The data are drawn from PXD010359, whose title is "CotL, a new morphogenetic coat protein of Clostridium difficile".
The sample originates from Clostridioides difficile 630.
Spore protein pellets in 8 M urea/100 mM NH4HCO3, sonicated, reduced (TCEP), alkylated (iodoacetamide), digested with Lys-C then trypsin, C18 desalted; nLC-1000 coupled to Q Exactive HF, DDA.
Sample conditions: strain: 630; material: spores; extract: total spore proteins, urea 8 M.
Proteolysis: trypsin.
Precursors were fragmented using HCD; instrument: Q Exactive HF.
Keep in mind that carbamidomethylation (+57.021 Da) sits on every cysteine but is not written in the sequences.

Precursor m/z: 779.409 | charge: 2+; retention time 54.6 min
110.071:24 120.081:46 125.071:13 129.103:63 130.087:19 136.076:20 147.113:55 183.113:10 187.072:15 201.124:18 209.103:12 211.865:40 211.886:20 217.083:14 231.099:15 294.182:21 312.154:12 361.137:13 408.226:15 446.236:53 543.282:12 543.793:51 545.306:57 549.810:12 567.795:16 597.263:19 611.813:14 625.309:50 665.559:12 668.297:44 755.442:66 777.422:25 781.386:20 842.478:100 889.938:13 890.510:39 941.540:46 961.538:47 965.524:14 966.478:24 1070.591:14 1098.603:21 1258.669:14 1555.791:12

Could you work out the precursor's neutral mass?
1556.803 Da, obtained as 2 × (m/z − 1.00728).

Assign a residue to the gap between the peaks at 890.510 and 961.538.
The separation is 71.028, consistent with alanine (A) at residue mass 71.037.

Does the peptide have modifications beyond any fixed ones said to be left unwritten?
None.

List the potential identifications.
TDSGVHAIGQIANFK, probable, 90%

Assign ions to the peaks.
147.11 -> y1; 294.18 -> y2; 408.23 -> y3; 777.42 -> y7; 890.51 -> y8; 961.54 -> y9; 1098.60 -> y10; 549.81 -> y10++; 217.08 -> b2; 361.14 -> b4; 597.26 -> b6; 668.30 -> b7; 781.39 -> b8; 966.48 -> b10; 129.10 -> y1-H2O; 130.09 -> y1-NH3; 110.07 -> immonium H; 120.08 -> immonium F